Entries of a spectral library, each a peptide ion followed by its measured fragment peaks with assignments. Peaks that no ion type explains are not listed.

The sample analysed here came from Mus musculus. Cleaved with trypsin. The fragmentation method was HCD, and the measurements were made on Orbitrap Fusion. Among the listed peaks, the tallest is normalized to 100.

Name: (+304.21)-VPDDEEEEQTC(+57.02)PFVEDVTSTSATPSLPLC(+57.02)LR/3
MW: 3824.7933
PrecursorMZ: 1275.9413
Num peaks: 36
102.0556 4 Imm-E
175.1194 8 y1
189.0877 4 int(TS)
211.1445 4 int(LP)
217.1343 10 int(PF-CO)
245.1287 17 int(PF)
259.0934 9 int(EE)
305.2142 7 tag ion
344.1454 4 int(VED)
344.1980 8 int(PFV)
371.1735 5 int(PLC(+57.02))
376.2900 9 a1
404.2844 59 b1
405.1601 9 int(C(+57.02)PF)
473.2423 6 int(PFVE)
588.2689 14 int(PFVED)
616.3639 6 b3
641.3411 9 y5-NH3
658.3727 51 y5
731.3897 12 b4
771.4572 6 y6
860.4322 10 b5
938.5194 5 y8-NH3
955.5414 100 y8
989.4780 13 b6
1056.5906 28 y9
1118.5203 13 b7
1127.6267 12 y10
1214.6584 12 y11
1247.5640 13 b8
1315.7046 8 y12
1375.6245 6 b9
1402.7343 10 y13
1503.7827 6 y14
1504.7809 8 y14 iso1
1636.7140 6 b11
ID confidence: high, 99%

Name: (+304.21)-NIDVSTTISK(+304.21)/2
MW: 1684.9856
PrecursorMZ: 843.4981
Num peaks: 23
305.2148 32 tag ion
419.2584 50 b1
451.3219 61 y1
504.3492 26 a2
532.3433 27 b2
538.3540 90 y2
647.3709 100 b3
651.4405 22 y3
746.4403 52 b4
752.4875 24 y4
833.4727 24 b5
834.4946 17 prec-H2O^2
853.5317 14 y5
916.5066 19 b6-H2O
934.5181 16 b6
940.5665 43 y6
1017.5583 19 b7-H2O
1035.5669 47 b7
1039.6340 31 y7
1130.6373 23 b8-H2O
1148.6611 17 b8
1154.6625 33 y8
1235.6738 19 b9
ID confidence: high, 99%